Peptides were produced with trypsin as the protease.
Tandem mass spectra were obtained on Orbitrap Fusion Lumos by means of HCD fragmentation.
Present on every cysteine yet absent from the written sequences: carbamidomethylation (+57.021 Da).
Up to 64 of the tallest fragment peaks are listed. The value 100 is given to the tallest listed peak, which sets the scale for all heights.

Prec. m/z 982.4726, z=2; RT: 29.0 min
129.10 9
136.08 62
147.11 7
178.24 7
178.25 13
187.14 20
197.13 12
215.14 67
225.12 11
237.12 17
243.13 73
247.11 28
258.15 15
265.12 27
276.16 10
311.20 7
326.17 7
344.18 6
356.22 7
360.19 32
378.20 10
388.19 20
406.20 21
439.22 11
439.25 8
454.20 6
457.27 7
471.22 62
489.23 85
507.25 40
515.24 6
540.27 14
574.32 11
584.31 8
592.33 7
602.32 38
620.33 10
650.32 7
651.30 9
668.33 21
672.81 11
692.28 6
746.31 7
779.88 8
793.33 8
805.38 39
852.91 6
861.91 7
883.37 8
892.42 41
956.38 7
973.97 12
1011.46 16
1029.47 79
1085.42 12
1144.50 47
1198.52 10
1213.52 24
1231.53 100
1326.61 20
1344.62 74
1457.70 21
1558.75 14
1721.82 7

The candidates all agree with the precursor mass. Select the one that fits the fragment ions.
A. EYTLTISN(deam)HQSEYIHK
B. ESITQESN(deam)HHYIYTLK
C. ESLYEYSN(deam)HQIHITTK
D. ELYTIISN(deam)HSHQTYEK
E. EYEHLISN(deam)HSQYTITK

ELYTIISN(deam)HSHQTYEK, choice D. b and y ions matched in the spectrum: 3 for A, 1 for B, 1 for C, 21 for D and 1 for E.

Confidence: confident
Explained peaks: 147.11 y1, 276.16 y2, 439.22 y3, 540.27 y4, 668.33 y5, 805.38 y6, 892.42 y7, 1029.47 y8, 515.24 y8²⁺, 1144.50 y9, 1231.53 y10, 1344.62 y11, 672.81 y11²⁺, 1457.70 y12, 1558.75 y13, 779.88 y13²⁺, 1721.82 y14, 243.13 b2, 406.20 b3, 507.25 b4, 620.33 b5, 129.10 y1-H2O, 258.15 y2-H2O, 650.32 y5-H2O, 651.30 y5-NH3, 1011.46 y8-H2O, 1213.52 y10-H2O, 1326.61 y11-H2O, 225.12 b2-H2O, 388.19 b3-H2O, 489.23 b4-H2O, 602.32 b5-H2O, 215.14 a2, 378.20 a3, 592.33 a5, 237.12 internal-YT-CO, 247.11 internal-YT-H2O, 265.12 internal-YT, 454.20 internal-SHQT, 136.08 imm(Y)